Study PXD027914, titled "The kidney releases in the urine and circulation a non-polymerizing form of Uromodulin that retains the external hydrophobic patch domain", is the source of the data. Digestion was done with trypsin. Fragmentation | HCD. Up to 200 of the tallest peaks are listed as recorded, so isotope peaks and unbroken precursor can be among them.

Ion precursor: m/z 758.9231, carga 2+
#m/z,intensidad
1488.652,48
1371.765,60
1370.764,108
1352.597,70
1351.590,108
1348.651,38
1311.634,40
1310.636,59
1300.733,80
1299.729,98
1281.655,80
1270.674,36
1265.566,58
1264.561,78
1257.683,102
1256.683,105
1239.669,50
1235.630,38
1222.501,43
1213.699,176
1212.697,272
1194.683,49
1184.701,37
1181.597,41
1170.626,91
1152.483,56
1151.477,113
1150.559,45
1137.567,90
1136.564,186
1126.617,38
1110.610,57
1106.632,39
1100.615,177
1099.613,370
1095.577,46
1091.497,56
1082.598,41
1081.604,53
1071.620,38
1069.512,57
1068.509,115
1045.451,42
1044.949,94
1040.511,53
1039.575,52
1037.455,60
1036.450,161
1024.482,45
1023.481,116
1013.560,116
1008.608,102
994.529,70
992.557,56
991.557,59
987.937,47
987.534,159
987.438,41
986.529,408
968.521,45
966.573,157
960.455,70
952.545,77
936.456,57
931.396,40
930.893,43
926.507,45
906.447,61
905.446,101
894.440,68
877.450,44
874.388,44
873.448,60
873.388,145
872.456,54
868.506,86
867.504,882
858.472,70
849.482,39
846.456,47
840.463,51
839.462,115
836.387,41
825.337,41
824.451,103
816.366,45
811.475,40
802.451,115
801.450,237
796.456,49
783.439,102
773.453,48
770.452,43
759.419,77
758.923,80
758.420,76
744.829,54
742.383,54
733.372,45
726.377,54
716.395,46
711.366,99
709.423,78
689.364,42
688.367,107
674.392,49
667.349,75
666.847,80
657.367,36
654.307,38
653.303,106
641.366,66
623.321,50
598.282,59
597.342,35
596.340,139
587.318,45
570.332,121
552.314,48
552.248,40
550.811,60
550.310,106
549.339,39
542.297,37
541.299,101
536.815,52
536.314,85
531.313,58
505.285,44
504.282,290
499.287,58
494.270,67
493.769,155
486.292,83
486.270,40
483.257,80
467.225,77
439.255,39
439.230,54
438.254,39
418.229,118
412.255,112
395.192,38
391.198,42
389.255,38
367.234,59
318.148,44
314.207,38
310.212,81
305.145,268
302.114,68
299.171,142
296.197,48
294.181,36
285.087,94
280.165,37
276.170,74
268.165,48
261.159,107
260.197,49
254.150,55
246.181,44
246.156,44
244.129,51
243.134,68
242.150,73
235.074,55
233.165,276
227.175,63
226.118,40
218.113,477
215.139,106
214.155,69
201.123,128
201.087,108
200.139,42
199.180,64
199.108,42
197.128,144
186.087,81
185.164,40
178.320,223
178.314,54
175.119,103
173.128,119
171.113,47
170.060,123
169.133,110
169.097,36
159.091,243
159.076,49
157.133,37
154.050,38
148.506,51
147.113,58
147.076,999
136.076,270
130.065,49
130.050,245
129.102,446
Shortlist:
#1 LFKDPSIGQLLSAQ (99%)
Mass error: +1.3 ppm
Cleavages seen: 11 of 13
Precursor neutral mass: 1515.832 Da
Order taken from the database: L1-F2, P5-S6
Peak annotations: 147.076 y1, 218.113 y2, 305.145 y3, 418.229 y4, 531.313 y5, 716.395 y7, 1013.560 y10, 1256.683 y12, 261.159 b2, 389.255 b3, 504.282 b4, 688.367 b6, 801.450 b7, 858.472 b8, 986.529 b9, 493.769 b9++, 1099.613 b10, 550.310 b10++, 1212.697 b11, 1299.729 b12, 1370.764 b13, 130.050 y1-NH3, 201.087 y2-NH3, 641.366 y6-H2O, 486.270 b4-H2O, 783.439 b7-H2O, 968.521 b9-H2O, 1081.604 b10-H2O, 1194.683 b11-H2O, 233.165 a2, 773.453 a7, 1071.620 a10, 1184.701 a11, 758.923 p++, 159.076 int SA, 171.113 int IG, 173.128 int SI-CO, 186.087 int GQ, 199.180 int LL-CO, 201.123 int SI, 214.155 int QL-CO, 227.175 int LL, 242.150 int QL, 244.129 int KD, 276.170 int FK, 296.197 int LLS-H2O, 299.171 int IGQ, 314.207 int LLS, 391.198 int FKD, 412.255 int IGQL, 483.257 int PSIGQ, 596.340 int PSIGQL, 494.270 b9++ 13C, 505.285 b4 13C, 550.811 b10++ 13C, 597.342 int PSIGQL 13C, 689.364 b6 13C, 759.419 p++ 13C, 802.451 b7 13C, 987.534 b9 13C, 1082.598 b10-H2O 13C, 1100.615 b10 13C, 1213.699 b11 13C, 1257.683 y12 13C, 1300.733 b12 13C, 1371.765 b13 13C